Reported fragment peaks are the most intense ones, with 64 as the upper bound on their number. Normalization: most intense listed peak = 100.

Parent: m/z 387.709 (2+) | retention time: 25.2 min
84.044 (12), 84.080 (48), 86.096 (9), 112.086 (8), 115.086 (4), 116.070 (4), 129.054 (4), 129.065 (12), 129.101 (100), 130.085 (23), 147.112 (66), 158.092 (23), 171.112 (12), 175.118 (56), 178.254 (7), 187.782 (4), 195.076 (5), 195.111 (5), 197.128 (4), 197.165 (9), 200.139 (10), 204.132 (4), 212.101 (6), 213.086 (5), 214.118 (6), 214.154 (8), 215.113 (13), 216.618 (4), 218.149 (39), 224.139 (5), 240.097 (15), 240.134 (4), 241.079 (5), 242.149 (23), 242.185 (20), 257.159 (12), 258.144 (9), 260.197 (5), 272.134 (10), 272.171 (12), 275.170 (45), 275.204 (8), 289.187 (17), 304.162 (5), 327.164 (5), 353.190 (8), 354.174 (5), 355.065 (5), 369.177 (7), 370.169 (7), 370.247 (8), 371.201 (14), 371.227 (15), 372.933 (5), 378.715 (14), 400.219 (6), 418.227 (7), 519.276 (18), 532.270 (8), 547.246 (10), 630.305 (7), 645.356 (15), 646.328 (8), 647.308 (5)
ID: GIWEAAK, 0.60; alternatively KNNEAAK, 0.20
Peak labels (best match): y1-18 at 129.101, y1 at 147.112, imm(K-17) at 84.080, y2 at 218.149, y1-17 at 130.085, y3 at 289.187, imm(E-18) at 84.044, b2 at 171.112, y2-18 at 200.139, imm(L/I) at 86.096, y4 at 418.227, y4-18 at 400.219

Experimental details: Enzyme used for proteolysis: trypsin. Which fragmentation method? HCD.